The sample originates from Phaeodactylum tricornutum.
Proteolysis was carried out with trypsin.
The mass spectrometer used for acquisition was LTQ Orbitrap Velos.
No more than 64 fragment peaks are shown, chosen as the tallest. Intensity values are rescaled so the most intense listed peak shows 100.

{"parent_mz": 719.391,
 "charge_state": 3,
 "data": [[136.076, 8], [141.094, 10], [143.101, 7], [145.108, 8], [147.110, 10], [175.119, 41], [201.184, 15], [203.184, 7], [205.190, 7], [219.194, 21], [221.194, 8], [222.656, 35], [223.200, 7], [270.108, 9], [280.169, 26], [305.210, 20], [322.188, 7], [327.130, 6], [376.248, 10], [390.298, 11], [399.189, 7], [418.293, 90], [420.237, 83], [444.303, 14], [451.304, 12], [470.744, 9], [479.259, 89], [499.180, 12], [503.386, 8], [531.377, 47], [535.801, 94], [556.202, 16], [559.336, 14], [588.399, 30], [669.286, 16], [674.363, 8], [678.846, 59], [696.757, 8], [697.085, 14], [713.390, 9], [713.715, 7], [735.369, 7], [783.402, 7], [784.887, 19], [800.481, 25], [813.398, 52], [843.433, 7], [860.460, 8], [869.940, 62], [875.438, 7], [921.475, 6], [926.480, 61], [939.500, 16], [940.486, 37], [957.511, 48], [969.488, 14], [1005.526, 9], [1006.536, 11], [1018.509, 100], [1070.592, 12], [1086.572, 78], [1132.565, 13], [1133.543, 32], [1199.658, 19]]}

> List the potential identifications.
#1 (itraq8)-LLGPDGGGDIPSVDDIRR | 99%

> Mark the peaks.
535.80 is y9^2+, 418.29 is b1, 479.26 is y8^2+, 1086.57 is b9, 869.94 is y17^2+, 678.85 is y13^2+, 813.40 is y16^2+, 957.51 is y8, 531.38 is b2, 175.12 is y1, 940.49 is y8-17, 222.66 is y3^2+, 588.40 is b3, 280.17 is y4^2+, 800.48 is b5, 305.21 is intact tag, 1199.66 is b10, 784.89 is y15^2+, 939.50 is y8-18, 559.34 is y4, 444.30 is y3, 499.18 is int PDGGGD, 1070.59 is y9, 390.30 is a1, 270.11 is int GPD, 713.39 is precursor-18^3+, 470.74 is y8-17^2+, 860.46 is y7, 503.39 is a2, 674.36 is y5, 843.43 is y7-17, 713.72 is precursor-17^3+, 399.19 is int PSVD, 327.13 is int GPDG

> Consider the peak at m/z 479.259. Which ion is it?
The ion at m/z 479.259 is y8^2+, corresponding to the last 8 residues (PSVDDIRR), charge 2+.

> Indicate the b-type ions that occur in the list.
b1, b2, b3, b5, b9 and b10.

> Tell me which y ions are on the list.
y1, y3, y4, y5, y7, y8, y9, y13, y15, y16 and y17.